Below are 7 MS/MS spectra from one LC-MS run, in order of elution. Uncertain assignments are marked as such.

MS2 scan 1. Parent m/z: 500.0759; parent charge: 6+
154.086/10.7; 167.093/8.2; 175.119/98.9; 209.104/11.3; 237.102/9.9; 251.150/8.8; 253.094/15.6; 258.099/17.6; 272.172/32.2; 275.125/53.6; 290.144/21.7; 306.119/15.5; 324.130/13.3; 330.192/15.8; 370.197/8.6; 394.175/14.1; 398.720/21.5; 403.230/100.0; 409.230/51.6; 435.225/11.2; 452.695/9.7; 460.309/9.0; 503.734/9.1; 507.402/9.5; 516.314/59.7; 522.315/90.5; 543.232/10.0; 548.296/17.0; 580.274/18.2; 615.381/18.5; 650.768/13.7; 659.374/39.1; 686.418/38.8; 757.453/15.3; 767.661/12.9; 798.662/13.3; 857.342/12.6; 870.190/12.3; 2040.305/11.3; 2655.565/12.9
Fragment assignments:
- 175.119: y1
- 522.315: y4
- 409.230: y3
- 659.374: y5
- 272.172: y2
- 398.720: y6^2
- 548.296: y9^2
- 330.192: y5^2
- 306.119: int(GEH-H2O)
- 324.130: int(GEH)
Sequence: VGEHNMQVKEGTEHDHAVAEHHIHPR as its M+1 isotope
Certainty: probable, 85%
Lower-ranked matches: none of these, outside chance, 15%
From protein: Coagulation factor IX (f9b, A0A1S3RIB5)
Species: Salmo salar

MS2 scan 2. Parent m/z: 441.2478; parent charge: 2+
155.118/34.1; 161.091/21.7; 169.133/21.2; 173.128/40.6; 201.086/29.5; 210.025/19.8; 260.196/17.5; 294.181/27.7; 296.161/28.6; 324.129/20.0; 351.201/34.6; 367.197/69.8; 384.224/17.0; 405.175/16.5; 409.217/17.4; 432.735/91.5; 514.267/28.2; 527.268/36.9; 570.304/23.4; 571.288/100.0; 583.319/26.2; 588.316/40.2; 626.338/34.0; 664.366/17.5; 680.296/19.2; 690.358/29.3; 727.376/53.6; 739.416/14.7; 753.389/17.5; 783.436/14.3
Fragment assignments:
- 571.288: b6-NH3
- 432.735: precursor-NH3^2
- 367.197: b4-NH3
- 727.376: y7
- 588.316: b6
- 351.201: y3
- 155.118: b1
- 296.161: b3-NH3
- 514.267: b5-NH3
- 294.181: y2
- 570.304: b6-H2O
- 384.224: b4
Sequence: [Delta:H(2)C(2)]-KGTAFGFK
Certainty: probable, 90%

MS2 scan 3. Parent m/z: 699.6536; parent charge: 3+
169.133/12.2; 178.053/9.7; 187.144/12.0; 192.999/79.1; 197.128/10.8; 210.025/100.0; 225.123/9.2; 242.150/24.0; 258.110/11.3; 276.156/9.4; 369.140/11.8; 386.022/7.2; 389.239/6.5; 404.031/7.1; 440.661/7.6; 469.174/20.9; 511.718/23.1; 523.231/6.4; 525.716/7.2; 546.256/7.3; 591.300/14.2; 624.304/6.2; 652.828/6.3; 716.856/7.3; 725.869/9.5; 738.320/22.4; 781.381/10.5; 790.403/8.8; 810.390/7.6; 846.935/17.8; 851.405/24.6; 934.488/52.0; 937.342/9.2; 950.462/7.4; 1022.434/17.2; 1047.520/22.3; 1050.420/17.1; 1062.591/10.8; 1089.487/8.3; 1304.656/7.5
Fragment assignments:
- 851.405: y7
- 738.320: y6
- 1047.520: y9
- 469.174: b8^2
- 1022.434: a9
- 1050.420: b9
- 937.342: b8
- 440.661: b7^2
- 950.462: y8
- 525.716: b9^2
- 523.231: y4
Sequence: C[Pyro-carbamidomethyl]APC[Carbamidomethyl]RHDGIPVLSQTSC[Carbamidomethyl]R
Certainty: outside chance, 35%
Lower-ranked matches: none of these, favoured, 65%

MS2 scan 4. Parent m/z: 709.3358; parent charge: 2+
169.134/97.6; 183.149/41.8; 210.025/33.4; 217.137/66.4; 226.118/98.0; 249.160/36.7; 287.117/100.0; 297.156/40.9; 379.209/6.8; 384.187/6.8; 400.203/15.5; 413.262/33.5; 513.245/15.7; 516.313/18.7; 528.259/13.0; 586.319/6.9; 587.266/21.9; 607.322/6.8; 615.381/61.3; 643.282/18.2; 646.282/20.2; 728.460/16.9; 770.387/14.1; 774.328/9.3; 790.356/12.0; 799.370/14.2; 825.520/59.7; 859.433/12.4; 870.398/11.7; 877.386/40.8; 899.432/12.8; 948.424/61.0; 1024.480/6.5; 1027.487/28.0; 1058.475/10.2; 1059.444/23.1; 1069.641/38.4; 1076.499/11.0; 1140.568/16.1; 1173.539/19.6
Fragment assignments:
- 287.117: y2
- 217.137: a2
- 948.424: y8
- 297.156: int(PQA)
- 877.386: y7
- 1059.444: y9-NH3
- 587.266: y10^2
- 646.282: int(PQASFD)
- 1173.539: y10
- 643.282: y5
- 400.203: y3
- 528.259: y4
- 790.356: y6
- 1058.475: y9-H2O
- 384.187: int(PQAS)
- 379.209: int(QLH)
Sequence: IMPQASFDQLHM
Certainty: secure, 99%

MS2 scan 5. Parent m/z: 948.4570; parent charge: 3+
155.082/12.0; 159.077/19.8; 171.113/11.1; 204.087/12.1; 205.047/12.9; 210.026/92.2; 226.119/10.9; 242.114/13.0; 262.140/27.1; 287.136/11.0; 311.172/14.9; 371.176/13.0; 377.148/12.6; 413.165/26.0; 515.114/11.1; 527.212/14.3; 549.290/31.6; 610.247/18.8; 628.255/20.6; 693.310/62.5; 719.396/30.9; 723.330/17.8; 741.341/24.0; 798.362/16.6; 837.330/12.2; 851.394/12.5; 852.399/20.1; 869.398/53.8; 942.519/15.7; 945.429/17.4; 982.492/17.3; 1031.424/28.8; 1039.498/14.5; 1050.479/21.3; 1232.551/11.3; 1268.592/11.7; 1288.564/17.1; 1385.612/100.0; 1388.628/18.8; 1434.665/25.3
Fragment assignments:
- 1031.424: b9-NH3
- 741.341: y13^2
- 852.399: y7 M+1
- 982.492: y18^2
- 851.394: y7
- 1268.592: b23-H2O^2
Sequence: RYAEENN[Deamidated]GINVVTGPIFDNNYDGLR as its M+2 isotope
Certainty: outside chance, 30%
Lower-ranked matches: RYAEENNGIN[Deamidated]VVTGPIFDNNYDGLR as its M+2 isotope, outside chance, 5%; RYAEEN[Deamidated]NGINVVTGPIFDNNYDGLR as its M+2 isotope, outside chance, 5%; none of these, uncertain, 60%

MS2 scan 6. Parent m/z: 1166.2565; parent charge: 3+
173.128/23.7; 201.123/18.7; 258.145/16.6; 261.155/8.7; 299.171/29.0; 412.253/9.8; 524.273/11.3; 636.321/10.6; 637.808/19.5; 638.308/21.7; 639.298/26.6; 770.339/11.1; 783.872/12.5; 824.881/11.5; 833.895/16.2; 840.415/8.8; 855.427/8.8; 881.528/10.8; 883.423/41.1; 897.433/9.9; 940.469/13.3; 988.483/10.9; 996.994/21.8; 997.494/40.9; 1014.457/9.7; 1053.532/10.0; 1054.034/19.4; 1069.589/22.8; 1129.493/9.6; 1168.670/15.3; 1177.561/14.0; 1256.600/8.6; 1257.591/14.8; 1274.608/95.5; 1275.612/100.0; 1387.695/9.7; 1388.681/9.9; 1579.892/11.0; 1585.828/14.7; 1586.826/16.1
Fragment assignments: no ion series assigned
Sequence: no confident match

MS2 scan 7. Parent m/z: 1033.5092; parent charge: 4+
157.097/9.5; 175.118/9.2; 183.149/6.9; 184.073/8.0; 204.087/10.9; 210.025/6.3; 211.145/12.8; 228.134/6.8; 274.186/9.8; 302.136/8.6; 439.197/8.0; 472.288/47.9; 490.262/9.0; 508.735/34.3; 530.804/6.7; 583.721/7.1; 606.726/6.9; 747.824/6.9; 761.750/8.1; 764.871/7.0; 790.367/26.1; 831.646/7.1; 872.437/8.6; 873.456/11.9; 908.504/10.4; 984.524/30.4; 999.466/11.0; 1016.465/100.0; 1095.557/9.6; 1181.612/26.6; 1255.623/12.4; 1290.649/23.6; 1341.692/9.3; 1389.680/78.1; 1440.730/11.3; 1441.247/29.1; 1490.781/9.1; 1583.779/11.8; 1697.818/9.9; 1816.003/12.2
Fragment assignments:
- 1016.465: y9
- 1389.680: y12
- 508.735: y9^2
- 790.367: y7
- 211.145: int(PL)
- 1440.730: y26^2
- 274.186: y2
- 157.097: int(GV)
- 175.118: y1
- 490.262: y4
- 183.149: int(PL-CO)
Sequence: TMQGGVGGFEGEVSLTAFVLIAMHHAVPLYPEGQDSEVR as its M+2 isotope
Certainty: uncertain, 55%
Lower-ranked matches: none of these, uncertain, 45%

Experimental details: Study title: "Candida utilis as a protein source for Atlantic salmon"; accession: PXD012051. organism=Salmo salar. Plasma diluted to 40 µg protein, in-solution trypsin digestion, ZipTip C18 cleanup; nanoLC on 50 cm Acclaim PepMap C18 coupled to Q Exactive, DDA top-10 HCD, label-free MS1 quantification with MaxQuant. The sample: material: blood plasma. The proteins underwent trypsin digestion. The experiment used Q Exactive as its mass spectrometer.